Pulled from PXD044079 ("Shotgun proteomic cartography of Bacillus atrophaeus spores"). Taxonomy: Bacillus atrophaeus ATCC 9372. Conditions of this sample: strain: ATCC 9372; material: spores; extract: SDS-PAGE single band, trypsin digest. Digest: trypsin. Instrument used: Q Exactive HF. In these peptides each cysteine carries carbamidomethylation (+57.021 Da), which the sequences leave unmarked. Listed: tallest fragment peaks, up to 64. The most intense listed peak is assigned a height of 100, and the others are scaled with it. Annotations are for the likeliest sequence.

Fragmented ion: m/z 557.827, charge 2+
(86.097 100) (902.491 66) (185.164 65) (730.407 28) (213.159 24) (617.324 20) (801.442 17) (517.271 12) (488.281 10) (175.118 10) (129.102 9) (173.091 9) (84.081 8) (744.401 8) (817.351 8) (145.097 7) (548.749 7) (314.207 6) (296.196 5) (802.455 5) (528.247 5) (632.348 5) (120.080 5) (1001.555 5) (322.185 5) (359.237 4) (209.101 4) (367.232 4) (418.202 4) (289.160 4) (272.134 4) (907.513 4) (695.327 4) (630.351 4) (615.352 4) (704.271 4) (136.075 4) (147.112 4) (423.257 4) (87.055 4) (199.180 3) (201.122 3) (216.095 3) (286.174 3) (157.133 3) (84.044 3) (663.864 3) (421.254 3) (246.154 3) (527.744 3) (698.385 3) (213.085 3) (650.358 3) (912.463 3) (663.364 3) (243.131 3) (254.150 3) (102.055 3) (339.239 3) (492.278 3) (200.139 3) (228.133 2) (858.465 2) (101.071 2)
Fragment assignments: y1 (175.118) | y2 (246.154) | y3 (359.237) | y4 (488.281) | y5 (617.324) | y6 (730.407) | y7 (801.442) | y8 (902.491) | y9 (1001.555) | b2 (213.159) | b3 (314.207) | y9-H2O^2 (492.278) | b3-H2O (296.196) | b4-H2O (367.232) | a2 (185.164) | int. TA-CO (145.097) | int. TA (173.091) | int. VT (201.122) | int. LE (243.131) | int. TAL (286.174) | immonium E-H2O (84.044) | immonium L/I (86.097) | immonium E (102.055)
Top hit: LVTALEEIAR
ID confidence: very high, 99%
Competing matches: nothing close
Intensity explained: 70%
Bond coverage: 9 of 9
From protein: Arginine decarboxylase (BATR1942_05090, A0ABM5LW50)
Residues: 375-384
Another precursor seems to contribute: KEDSDELINIVENR (3+, m/z 558.62): y2 (289.160) | y3 (418.202) | y4 (517.271) | y5 (630.351) | b6 (704.271) | y6 (744.401) | b7 (817.351)